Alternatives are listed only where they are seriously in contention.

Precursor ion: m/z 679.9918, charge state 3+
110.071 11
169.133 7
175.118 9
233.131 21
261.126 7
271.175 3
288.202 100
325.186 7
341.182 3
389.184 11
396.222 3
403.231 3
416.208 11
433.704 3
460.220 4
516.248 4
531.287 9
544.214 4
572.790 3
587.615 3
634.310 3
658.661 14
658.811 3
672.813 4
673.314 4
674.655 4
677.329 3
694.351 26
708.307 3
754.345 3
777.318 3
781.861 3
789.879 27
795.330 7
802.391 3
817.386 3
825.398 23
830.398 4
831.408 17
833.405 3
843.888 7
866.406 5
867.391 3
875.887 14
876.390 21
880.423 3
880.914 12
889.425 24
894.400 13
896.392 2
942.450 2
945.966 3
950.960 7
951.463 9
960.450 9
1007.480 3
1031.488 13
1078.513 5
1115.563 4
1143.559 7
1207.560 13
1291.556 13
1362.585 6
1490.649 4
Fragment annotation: 175.12 -> y_1+ | 288.20 -> y_2+ | 403.23 -> y_3+ | 531.29 -> y_4+ | 694.35 -> y_5+ | 831.41 -> y_6+ | 416.21 -> y_6++ | 960.45 -> y_7+ | 1031.49 -> y_8+ | 516.25 -> y_8++ | 572.79 -> y_9++ | 789.88 -> y_13++ | 825.40 -> y_14++ | 889.43 -> y_15++ | 945.97 -> y_16++ | 261.13 -> b_2+ | 389.18 -> b_3+ | 460.22 -> b_4+ | 795.33 -> b_7+ | 894.40 -> b_8+ | 1007.48 -> b_9+ | 1078.51 -> b_10+ | 1207.56 -> b_11+ | 672.81 -> b_12++ | 754.35 -> b_13++ | 875.89 -> b_15++ | 271.18 -> y_2-NH3+ | 677.33 -> y_5-NH3+ | 880.42 -> y_15-H2O++ | 880.91 -> y_15-NH3++ | 325.19 -> b_3-CH4SO+ | 396.22 -> b_4-CH4SO+ | 777.32 -> b_7-H2O+ | 830.40 -> b_8-CH4SO+ | 876.39 -> b_8-H2O+ | 1143.56 -> b_11-CH4SO+ | 1490.65 -> b_13-NH3+ | 233.13 -> a_2+ | 866.41 -> a_8+ | 658.66 -> precursor-CH4SO+++ | 544.21 -> internal HYQD | 110.07 -> imm. H | 673.31 -> b_12++ isotope
Match: M(+15.99)LQAPESVLAEHYQDLR with a sodium ion in place of a proton (+21.982 Da); the site is not settled (confidence 90%)
Taxon: Homo sapiens
Neutral mass: 2036.954 Da

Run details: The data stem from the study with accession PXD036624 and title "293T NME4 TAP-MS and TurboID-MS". The analysed material came from Homo sapiens. Sample conditions: strain: HEK293T; material: cells; treatment: bait: NME4. Proteins were proteolysed with trypsin. Instrument = Q Exactive HF; fragmentation = HCD.